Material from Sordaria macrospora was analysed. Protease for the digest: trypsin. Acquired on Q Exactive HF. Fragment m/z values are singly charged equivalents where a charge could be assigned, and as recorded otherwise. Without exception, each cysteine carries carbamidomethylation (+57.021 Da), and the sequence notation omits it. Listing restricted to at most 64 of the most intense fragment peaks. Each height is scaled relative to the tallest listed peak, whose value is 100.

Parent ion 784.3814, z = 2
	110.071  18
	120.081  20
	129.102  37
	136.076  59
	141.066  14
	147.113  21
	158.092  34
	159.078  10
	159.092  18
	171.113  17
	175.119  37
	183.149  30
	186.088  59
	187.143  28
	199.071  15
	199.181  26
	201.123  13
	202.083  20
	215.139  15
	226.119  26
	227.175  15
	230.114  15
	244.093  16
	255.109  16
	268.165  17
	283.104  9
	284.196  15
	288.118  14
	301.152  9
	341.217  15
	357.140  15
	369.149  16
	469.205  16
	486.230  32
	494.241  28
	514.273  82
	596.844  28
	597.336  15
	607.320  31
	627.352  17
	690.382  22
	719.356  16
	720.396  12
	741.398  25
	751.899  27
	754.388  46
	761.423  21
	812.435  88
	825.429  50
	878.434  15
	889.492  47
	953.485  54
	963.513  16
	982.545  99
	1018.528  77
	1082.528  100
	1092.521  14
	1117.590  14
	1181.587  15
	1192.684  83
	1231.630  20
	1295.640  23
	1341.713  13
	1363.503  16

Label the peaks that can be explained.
{"175.119": "y_1 +R", "494.241": "y_4 +TM(+15.99)A", "607.320": "y_5 +L", "754.388": "y_6 +F", "825.429": "y_7 +A", "953.485": "y_8 +Q", "1082.528": "y_9 +E", "1181.587": "y_10 +V", "1295.640": "y_11 +N", "186.088": "b_2 +NA", "486.230": "b_5 +SNV", "889.492": "y_8-CH4SO", "1018.528": "y_9-CH4SO", "255.109": "b_3-H2O", "369.149": "b_4-H2O", "469.205": "b_5-NH3", "158.092": "a_2", "301.152": "int. SNV", "120.081": "F immonium"}

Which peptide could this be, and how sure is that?
NASNVEQAFLTM(+15.99)AR [almost certain, 99%]

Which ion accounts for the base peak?
That's y_9 at m/z 1082.528, in other words the last 9 residues (EQAFLTMAR), charge 1+.

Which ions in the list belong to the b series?
b2 and b5.